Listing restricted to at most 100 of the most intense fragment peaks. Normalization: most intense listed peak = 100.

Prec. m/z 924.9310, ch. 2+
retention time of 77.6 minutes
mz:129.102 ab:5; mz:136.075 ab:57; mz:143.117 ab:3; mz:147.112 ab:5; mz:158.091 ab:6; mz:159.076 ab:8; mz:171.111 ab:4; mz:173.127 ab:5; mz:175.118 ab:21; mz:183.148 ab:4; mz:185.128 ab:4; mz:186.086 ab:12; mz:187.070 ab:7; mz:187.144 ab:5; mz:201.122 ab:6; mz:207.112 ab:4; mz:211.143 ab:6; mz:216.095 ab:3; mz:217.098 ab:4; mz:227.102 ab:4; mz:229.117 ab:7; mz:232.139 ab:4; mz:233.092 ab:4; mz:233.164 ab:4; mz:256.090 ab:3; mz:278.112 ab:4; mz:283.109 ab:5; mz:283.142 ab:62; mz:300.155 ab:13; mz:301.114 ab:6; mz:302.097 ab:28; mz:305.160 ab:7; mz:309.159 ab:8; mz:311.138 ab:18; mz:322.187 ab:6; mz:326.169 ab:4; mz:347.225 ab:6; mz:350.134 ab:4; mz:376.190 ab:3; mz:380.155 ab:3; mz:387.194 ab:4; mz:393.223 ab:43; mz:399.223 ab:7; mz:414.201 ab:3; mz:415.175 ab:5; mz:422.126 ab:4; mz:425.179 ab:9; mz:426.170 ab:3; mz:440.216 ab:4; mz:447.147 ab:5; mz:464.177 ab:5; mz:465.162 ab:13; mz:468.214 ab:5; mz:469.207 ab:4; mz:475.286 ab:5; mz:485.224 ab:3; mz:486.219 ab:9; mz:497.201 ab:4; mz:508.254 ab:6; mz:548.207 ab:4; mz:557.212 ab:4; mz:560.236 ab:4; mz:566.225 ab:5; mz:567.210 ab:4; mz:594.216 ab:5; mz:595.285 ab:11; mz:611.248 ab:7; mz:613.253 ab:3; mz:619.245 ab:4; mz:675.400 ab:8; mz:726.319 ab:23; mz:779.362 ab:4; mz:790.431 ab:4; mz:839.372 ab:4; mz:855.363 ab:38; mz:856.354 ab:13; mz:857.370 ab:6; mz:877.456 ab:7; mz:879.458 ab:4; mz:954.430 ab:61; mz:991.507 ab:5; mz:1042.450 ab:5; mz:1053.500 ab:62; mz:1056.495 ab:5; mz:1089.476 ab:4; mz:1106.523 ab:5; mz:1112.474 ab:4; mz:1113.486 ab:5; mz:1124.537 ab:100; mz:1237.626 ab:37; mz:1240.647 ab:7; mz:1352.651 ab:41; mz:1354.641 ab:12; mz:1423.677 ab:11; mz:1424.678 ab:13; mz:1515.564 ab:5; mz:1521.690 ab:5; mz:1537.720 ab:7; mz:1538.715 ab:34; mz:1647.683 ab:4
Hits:
  FYN[Deamidated]ADIAVVEMSDAFR: 0.60
  FYNADIAVVEMSDAFR via the M+1 peak: 0.10
  something else: 0.30
The extra dalton could be deamidation or an isotope peak.
Observed mass: 1847.847 Da
Ions assigned (top candidate): 175.118 (y_1); 322.187 (y_2); 393.223 (y_3); 508.254 (y_4); 595.285 (y_5); 726.319 (y_6); 855.363 (y_7); 954.430 (y_8); 1053.500 (y_9); 1124.537 (y_10); 1237.626 (y_11); 1352.651 (y_12); 1423.677 (y_13); 1538.715 (y_14); 311.138 (b_2); 426.170 (b_3); 497.201 (b_4); 158.091 (y_1-NH3); 305.160 (y_2-NH3); 469.207 (y_8-NH3++); 1521.690 (y_14-NH3); 594.216 (b_5-H2O); 283.142 (a_2); 143.117 (internal-AV-CO); 159.076 (internal-N[Deamidated]A-CO); 171.111 (internal-AV); 185.128 (internal-IA); 187.070 (internal-N[Deamidated]A); 201.122 (internal-DI-CO); 229.117 (internal-DI); 300.155 (internal-ADI); 302.097 (internal-N[Deamidated]AD); 350.134 (internal-YN[Deamidated]A); 399.223 (internal-DIAV); 465.162 (internal-YN[Deamidated]AD); 136.075 (imm. Y); 1424.678 (y_13 M+1)

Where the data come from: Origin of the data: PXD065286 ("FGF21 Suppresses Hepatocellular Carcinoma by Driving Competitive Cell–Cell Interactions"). This sample is of Canis lupus familiaris origin. Sample conditions: strain: MDCK; material: cells; genotype: FLAG-tagged ASK1 stable expression with tetracycline-inducible Scrib shRNA; extract: biotin switch, anti-FLAG immunoprecipitation of ASK1, trypsin digest. Peptides were produced with trypsin as the protease. Acquisition instrument: Q Exactive.